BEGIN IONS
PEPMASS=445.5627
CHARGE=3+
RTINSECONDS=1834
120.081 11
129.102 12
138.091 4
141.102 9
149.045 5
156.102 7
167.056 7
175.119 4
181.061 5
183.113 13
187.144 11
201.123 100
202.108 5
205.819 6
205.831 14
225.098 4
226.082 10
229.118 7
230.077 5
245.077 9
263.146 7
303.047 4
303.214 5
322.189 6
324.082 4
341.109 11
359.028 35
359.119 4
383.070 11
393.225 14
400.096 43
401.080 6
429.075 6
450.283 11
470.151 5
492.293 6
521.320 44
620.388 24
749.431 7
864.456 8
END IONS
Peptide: DLQNDEVAFRK [secure]
Elemental formula: C57H91N17O20 | Precursor mass error: +2.7 ppm | Matched intensity: 51% | Backbone bonds with an ion: 7 of 10 | Protein match: Small ribosomal subunit protein eS1 (RPS3A, P61247) | Residues: 73-83 | Termini: one end was not made by the enzyme
Fragment matches:
303.214	y2
450.283	y3
521.320	y4
620.388	y5
749.431	y6
864.456	y7
229.118	b2
129.102	y1-H2O
201.123	a2
230.077	internal ND
245.077	internal DE
341.109	internal NDE-H2O
359.119	internal NDE
120.081	immonium F

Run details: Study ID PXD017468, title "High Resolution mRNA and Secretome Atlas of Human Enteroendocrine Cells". Sample origin: Homo sapiens. Sample details: material: organoid conditioned medium; treatment: forskolin; dose: 10 µM; time: 24 h secretion after 5 days differentiation; extract: 10 kDa filtrate, endogenous peptides. Digestion was done with trypsin. Instrument and fragmentation method: Q Exactive HF, HCD.